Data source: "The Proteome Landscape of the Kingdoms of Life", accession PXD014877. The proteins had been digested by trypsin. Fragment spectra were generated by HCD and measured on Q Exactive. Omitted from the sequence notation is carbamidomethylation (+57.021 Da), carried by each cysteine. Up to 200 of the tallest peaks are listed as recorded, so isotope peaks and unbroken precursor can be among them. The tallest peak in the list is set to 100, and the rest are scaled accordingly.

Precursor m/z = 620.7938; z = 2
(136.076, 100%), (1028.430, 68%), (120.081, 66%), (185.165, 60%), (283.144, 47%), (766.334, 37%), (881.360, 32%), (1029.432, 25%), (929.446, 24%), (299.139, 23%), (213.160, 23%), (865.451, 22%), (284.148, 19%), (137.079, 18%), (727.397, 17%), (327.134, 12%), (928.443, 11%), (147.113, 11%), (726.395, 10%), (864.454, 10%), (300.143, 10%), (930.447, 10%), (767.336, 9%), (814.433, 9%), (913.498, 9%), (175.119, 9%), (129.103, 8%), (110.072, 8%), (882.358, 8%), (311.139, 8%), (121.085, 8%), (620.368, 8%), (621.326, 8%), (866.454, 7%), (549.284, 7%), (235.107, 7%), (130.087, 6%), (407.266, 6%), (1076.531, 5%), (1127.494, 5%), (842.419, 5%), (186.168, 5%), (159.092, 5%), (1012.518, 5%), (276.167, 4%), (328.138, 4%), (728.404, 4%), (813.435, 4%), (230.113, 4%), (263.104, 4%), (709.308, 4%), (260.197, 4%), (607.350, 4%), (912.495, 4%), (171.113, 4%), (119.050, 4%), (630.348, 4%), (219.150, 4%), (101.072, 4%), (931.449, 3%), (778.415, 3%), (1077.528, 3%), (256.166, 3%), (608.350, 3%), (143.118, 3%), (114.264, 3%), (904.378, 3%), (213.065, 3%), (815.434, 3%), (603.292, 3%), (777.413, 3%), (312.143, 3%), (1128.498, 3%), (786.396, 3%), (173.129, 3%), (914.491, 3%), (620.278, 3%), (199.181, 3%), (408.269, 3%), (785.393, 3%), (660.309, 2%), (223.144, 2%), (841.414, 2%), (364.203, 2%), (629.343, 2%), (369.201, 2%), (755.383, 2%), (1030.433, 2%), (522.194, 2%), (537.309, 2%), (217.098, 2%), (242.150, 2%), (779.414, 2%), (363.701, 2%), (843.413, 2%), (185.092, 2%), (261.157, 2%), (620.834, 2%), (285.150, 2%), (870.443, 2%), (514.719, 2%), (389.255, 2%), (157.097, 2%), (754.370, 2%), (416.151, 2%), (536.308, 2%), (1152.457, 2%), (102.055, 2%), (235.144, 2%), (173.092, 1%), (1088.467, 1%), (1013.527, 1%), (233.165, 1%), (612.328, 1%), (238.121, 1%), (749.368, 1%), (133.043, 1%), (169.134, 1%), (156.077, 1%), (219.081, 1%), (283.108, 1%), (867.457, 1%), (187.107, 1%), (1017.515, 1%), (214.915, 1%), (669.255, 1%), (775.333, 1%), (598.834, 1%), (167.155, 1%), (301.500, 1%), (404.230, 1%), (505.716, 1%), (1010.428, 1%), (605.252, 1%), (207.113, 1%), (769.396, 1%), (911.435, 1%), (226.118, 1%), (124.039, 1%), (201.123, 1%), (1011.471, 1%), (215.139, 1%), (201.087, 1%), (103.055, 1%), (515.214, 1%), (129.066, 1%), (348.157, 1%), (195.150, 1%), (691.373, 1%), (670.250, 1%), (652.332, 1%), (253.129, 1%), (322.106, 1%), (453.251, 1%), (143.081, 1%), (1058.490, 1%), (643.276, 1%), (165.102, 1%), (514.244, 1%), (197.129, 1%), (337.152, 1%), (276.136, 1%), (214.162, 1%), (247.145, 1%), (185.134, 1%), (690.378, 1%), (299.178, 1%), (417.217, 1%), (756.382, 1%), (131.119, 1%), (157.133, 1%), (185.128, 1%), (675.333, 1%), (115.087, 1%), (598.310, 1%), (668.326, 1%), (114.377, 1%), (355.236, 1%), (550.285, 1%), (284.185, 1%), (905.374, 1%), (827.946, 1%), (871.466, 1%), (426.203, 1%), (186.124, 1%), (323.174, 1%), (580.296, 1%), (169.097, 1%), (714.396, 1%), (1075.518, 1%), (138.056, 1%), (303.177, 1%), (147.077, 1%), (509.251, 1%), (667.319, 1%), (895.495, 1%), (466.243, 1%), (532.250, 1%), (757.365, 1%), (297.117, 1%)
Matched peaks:
175.119,y1
276.167,y2
389.255,y3
549.284,y4
709.308,y5
766.334,y6
881.360,y7
1028.430,y8
514.719,y8²⁺
1127.494,y9
213.160,b2
532.250,y4-NH3
1010.428,y8-H2O
505.716,y8-H2O²⁺
195.150,b2-H2O
185.165,a2
120.081,immonium F
133.043,immonium C(cam)
121.085,immonium F M+1
186.168,a2 M+1
214.162,b2 M+1
550.285,y4 M+1
767.336,y6 M+1
882.358,y7 M+1
1029.432,y8 M+1
1030.433,y8 M+2
1128.498,y9 M+1
Matches:
1) LVFDGCCLTR (prob. 0.99)
Modified residues: only the fixed ones
Calculated mass: 1239.5740 Da
Precursor error: -0.8 ppm
Explained intensity: 36%
Neutral mass: 1239.573 Da